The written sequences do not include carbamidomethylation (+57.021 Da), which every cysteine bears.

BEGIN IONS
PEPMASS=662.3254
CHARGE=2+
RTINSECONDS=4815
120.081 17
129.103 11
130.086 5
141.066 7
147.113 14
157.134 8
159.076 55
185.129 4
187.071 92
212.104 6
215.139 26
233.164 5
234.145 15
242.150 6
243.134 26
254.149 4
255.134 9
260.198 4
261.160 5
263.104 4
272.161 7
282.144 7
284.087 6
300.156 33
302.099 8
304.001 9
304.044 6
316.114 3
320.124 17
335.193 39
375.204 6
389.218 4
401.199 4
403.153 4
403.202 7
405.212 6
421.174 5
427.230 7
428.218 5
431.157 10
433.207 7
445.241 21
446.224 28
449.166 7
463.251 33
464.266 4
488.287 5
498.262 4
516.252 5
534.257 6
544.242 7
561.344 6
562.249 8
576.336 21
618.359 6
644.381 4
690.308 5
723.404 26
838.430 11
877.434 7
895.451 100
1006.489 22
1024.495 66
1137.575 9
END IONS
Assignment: DALEGDFIQTSK
Conf.: confident, 99%
Modifications: none
Formula: C57H90N14O22
Monoisotopic mass: 1322.6354 Da
Bonds covered: 10 of 11
Protein: Enoyl-[acyl-carrier-protein] reductase [NADH] (HCBAA847_2187, A0AAI8QHU7)
Precursor neutral mass: 1322.636 Da
Order not shown by the fragments: D1-A2
Fragment ions: 120.081 is imm(F), 129.103 is y1-18, 130.086 is y1-17, 147.113 is y1, 157.134 is internal-AL-28, 159.076 is a2, 185.129 is internal-AL, 187.071 is b2, 215.139 is internal-LE-28, 233.164 is internal-FI-28, 234.145 is y2, 242.150 is internal-IQ, 243.134 is internal-LE, 261.160 is internal-FI, 263.104 is internal-DF, 272.161 is a3, 282.144 is b3-18, 284.087 is internal-EGD-18, 300.156 is b3, 302.099 is internal-EGD, 320.124 is internal-GDF, 335.193 is y3, 389.218 is internal-FIQ, 433.207 is internal-GDFI, 445.241 is y4-18, 446.224 is y4-17, 449.166 is internal-EGDF, 463.251 is y4, 576.336 is y5, 723.404 is y6, 838.430 is y7, 877.434 is y8-18, 895.451 is y8, 1006.489 is y9-18, 1024.495 is y9, 1137.575 is y10

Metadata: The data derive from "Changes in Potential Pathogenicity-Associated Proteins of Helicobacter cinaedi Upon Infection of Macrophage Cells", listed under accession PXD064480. In terms of species, the sample is from Helicobacter cinaedi CCUG 18818 = ATCC BAA-847. Experimental condition: strain: ATCC BAA-847. The proteins were cleaved with trypsin. Measurements were performed with Q Exactive HF as the instrument.